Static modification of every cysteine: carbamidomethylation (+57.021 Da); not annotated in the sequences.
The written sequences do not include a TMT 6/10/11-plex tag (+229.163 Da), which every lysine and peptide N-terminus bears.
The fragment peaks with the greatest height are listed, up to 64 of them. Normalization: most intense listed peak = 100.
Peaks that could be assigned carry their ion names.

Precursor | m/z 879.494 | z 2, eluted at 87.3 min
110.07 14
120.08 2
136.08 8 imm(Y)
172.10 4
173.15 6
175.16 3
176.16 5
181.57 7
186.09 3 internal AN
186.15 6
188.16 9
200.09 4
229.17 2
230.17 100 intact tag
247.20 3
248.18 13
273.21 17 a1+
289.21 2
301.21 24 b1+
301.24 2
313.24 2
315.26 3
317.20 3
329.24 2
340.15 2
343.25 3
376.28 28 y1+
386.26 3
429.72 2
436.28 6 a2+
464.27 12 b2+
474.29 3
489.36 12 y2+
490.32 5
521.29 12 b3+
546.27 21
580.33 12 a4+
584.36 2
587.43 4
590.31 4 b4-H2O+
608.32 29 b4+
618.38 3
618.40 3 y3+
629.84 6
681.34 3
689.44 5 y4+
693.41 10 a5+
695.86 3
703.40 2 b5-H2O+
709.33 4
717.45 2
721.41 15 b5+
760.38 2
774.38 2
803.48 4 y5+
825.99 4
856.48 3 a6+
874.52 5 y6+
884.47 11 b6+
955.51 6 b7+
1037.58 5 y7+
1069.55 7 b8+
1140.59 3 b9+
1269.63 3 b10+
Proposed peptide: AYGSIYANAELK, probability 99%
Mods: only the fixed ones | Molecular formula: C75[13C]8H130N16[15N]2O23 | Calculated mass: 1756.9765 Da | Share of listed intensity explained: 68% | Cleavages seen: 11 of 11 | Protein match: Contactin-1 (Cntn1, P12960) | Species: Mus musculus | Residues whose order the peaks leave open: none

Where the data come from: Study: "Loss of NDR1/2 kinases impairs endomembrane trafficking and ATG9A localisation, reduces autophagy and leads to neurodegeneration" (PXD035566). The sample was taken from Mus musculus. The sample: strain: C57BL/6J background; material: hippocampus; time: postnatal day 20; extract: total proteome (phospho-enrichment flow-through), high-pH reversed-phase fraction; tmt mix: 5 control and 5 Ndr1/2 double knockout hippocampi; fraction: high-pH fraction 4. Proteins were cut into peptides with trypsin. Spectra were recorded on Orbitrap Eclipse using HCD fragmentation.